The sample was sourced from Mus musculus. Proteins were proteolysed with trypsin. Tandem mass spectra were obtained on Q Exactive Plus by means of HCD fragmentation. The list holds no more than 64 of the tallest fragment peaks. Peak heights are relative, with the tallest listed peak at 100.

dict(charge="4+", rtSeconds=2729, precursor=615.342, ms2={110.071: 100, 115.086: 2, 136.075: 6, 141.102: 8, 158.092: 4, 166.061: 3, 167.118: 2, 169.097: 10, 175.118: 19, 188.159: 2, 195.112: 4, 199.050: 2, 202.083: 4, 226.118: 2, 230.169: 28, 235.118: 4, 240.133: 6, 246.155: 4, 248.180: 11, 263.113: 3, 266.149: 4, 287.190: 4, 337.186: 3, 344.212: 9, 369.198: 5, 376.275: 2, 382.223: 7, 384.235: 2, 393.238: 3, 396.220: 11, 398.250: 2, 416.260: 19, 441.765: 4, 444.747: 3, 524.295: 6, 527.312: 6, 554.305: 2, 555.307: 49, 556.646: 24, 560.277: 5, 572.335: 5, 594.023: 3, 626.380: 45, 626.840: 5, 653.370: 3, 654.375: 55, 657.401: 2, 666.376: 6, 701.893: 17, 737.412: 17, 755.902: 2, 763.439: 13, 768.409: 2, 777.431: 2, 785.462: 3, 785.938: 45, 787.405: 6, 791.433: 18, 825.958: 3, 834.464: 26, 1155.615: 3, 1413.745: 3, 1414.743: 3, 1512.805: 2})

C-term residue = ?
Arginine, written R.

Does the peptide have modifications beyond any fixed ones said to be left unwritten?
Yes, it has a TMT 6/10/11-plex tag on the N-terminus and a TMT 6/10/11-plex tag on K13.

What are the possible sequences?
[TMT6plex]-GGPNVHPPAATSK[TMT6plex]PSADQIR
Match probability: 0.99

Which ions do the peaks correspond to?
| m/z | ion |
|---|---|
| 175.12 | y1 |
| 416.26 | y3 |
| 266.15 | y4(2+) |
| 572.34 | y8(2+) |
| 666.38 | y10(2+) |
| 701.89 | y11(2+) |
| 737.41 | y12(2+) |
| 785.94 | y13(2+) |
| 524.30 | y13(3+) |
| 834.46 | y14(2+) |
| 556.65 | y14(3+) |
| 287.19 | b1 |
| 344.21 | b2 |
| 555.31 | b4 |
| 654.38 | b5 |
| 791.43 | b6 |
| 396.22 | b6(2+) |
| 444.75 | b7(2+) |
| 158.09 | y1-17 |
| 398.25 | y3-18 |
| 777.43 | y13-17(2+) |
| 825.96 | y14-17(2+) |
| 527.31 | a4 |
| 626.38 | a5 |
| 763.44 | a6 |
| 141.10 | PA-28 internal |
| 167.12 | PP-28 internal |
| 169.10 | PA internal |
| 195.11 | PP internal |
| 235.12 | HP internal |
| 240.13 | PAA internal |
| 337.19 | PPAA internal |
| 110.07 | Imm-H |
| 230.17 | whole tag |

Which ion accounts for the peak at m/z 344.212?
What appears at m/z 344.212 is b2, namely the first 2 residues (GG), charge 1+.

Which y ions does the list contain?
y1, y3, y4, y8, y10, y11, y12, y13 and y14.

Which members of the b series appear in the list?
b1, b2, b4, b5, b6 and b7.